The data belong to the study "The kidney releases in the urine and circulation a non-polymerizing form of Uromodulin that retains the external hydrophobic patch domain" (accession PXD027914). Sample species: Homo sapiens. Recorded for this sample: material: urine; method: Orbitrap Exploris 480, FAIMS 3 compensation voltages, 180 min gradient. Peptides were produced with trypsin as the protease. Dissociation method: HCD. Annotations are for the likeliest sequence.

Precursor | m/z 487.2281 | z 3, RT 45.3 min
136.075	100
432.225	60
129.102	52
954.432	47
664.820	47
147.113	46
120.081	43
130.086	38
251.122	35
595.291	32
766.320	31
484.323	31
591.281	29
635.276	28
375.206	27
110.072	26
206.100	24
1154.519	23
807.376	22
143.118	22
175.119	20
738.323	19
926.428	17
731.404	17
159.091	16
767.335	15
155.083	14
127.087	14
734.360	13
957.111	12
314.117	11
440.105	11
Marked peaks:
| m/z | ion |
|---|---|
| 147.113 | y1 |
| 375.206 | y3 |
| 432.225 | y4 |
| 595.291 | y5 |
| 591.281 | y10(2+) |
| 664.820 | y11(2+) |
| 766.320 | b6 |
| 129.102 | y1-18 |
| 130.086 | y1-17 |
| 251.122 | a2 |
| 738.323 | a6 |
| 127.087 | internal-GP-28 |
| 155.083 | internal-GP |
| 120.081 | imm. F |
| 136.075 | imm. Y |
Putative peptide: MFDRSEVYGPMK
Certainty: 99%
PTMs: none; Formula: C64H98N16O19S2; Precursor error: -0.7 ppm; Intensity explained: 62%; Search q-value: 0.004; Neutral mass: 1458.662 Da; Termini: one end was not made by the enzyme